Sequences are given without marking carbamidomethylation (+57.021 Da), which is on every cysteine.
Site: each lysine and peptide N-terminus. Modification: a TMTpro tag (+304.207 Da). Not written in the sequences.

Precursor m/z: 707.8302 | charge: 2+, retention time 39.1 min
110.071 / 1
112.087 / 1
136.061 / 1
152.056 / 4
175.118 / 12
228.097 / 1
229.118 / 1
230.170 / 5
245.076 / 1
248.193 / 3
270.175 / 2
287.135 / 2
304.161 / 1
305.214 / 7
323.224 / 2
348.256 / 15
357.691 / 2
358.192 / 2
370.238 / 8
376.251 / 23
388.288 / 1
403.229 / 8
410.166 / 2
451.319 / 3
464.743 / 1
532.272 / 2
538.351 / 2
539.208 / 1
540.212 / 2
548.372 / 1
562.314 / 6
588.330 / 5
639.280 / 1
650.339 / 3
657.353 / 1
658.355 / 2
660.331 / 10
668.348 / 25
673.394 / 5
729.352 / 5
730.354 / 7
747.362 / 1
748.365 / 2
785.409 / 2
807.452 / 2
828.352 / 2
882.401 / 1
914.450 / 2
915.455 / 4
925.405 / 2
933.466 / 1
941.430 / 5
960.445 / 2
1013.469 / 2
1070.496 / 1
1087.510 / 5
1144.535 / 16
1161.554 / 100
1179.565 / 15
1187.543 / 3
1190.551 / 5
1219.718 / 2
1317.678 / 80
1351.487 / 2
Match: APDS(+79.97)GAEVER
Match confidence: firm, 99%
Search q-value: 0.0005; Protein: Microtubule-associated protein 1A (Map1a, Q9QYR6); Residues: 608-617; Measured neutral mass: 1413.646 Da
Fragment annotation: [(376.25, "b1"), (348.26, "a1"), (175.12, "y1"), (660.33, "y6"), (403.23, "y3"), (305.21, "intact tag"), (941.43, "y9-H3PO4"), (588.33, "b3"), (729.35, "y7-H3PO4"), (785.41, "b6-H3PO4"), (532.27, "y4"), (287.14, "y2-NH3"), (914.45, "b7-H3PO4"), (112.09, "imm R-NH3"), (657.35, "b4-H3PO4"), (304.16, "y2")]

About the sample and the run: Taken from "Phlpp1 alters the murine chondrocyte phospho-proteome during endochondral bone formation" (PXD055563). The specimen is from Mus musculus. Protease: trypsin. Run on Orbitrap Fusion Lumos.